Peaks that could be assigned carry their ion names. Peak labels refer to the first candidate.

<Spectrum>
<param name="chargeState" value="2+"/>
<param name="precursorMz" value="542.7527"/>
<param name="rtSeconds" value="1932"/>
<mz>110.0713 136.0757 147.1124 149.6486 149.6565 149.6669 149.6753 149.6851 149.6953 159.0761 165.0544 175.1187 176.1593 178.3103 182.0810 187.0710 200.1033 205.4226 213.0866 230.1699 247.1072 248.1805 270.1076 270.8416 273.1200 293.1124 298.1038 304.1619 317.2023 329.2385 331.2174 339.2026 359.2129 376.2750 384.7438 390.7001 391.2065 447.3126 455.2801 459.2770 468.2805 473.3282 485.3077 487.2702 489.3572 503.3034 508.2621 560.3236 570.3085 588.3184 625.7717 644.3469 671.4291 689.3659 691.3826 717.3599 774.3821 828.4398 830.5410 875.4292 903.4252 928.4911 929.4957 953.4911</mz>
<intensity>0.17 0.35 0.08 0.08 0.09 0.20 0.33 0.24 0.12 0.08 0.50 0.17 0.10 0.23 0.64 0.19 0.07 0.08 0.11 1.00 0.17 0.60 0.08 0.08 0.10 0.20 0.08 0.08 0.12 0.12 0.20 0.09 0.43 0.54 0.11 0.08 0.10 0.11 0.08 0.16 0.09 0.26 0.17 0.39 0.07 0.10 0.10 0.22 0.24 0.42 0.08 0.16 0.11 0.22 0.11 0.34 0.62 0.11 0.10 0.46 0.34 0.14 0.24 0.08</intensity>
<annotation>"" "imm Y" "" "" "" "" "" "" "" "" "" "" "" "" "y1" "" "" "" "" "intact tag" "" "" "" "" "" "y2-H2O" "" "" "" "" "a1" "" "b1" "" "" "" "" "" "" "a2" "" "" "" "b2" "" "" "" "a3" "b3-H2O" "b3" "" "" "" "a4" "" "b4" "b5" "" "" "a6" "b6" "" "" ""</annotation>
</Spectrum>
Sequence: [TMT6plex]-EQTEGEY, 98%
Elemental formula: C43[13C]4H70N9[15N]O19
Calculated mass: 1083.4923 Da
Error: -1.4 ppm
Explained intensity: 46%
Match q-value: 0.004
From protein: Isocitrate dehydrogenase [NAD] subunit, mitochondrial (Idh3b, Q91VA7)
Position in protein: 164-170
Taxon: Mus musculus
Observed mass: 1083.491 Da
Specificity: one end was not made by the enzyme

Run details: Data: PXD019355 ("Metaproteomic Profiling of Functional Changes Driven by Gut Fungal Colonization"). Species of origin: Mus musculus. Sample conditions: material: jejunal tissue. Digestion enzyme: trypsin. Data were collected with HCD fragmentation on Orbitrap Fusion Lumos.